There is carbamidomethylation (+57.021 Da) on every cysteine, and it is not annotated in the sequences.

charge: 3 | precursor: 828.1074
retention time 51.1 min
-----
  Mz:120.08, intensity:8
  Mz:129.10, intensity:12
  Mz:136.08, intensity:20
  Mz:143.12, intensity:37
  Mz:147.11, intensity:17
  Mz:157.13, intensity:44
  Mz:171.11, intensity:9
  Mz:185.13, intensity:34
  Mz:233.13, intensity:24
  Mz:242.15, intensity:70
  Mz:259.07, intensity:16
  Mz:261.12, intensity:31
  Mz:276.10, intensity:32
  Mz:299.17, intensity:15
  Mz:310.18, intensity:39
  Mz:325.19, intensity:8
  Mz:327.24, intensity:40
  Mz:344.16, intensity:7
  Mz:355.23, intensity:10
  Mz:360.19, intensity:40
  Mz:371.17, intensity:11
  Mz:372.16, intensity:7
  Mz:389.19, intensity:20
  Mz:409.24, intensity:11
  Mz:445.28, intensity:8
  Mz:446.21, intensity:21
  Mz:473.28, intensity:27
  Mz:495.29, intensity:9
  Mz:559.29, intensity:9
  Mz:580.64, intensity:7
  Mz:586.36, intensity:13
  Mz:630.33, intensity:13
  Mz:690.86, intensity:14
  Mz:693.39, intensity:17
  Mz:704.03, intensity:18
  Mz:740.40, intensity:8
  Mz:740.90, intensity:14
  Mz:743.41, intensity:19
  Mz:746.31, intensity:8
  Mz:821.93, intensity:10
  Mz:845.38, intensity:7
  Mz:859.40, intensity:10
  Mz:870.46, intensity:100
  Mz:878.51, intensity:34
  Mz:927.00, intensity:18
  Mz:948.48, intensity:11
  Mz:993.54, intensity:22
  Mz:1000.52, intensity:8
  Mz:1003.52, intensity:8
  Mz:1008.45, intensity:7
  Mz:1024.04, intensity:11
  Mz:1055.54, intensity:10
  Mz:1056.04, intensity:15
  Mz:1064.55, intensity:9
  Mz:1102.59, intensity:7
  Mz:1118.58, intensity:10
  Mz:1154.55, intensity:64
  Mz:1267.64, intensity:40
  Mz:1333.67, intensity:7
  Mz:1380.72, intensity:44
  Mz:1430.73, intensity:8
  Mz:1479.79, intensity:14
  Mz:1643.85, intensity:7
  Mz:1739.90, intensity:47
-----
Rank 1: unidentified

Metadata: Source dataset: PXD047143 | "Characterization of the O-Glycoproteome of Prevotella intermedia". The sample originates from Prevotella intermedia ATCC 25611 = DSM 20706. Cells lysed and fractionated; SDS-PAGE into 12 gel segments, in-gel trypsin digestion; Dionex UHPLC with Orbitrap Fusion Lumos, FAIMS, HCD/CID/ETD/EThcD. Sample conditions: strain: ATCC 25611. Enzymatic digestion was performed using trypsin. The instrument was Orbitrap Fusion Lumos.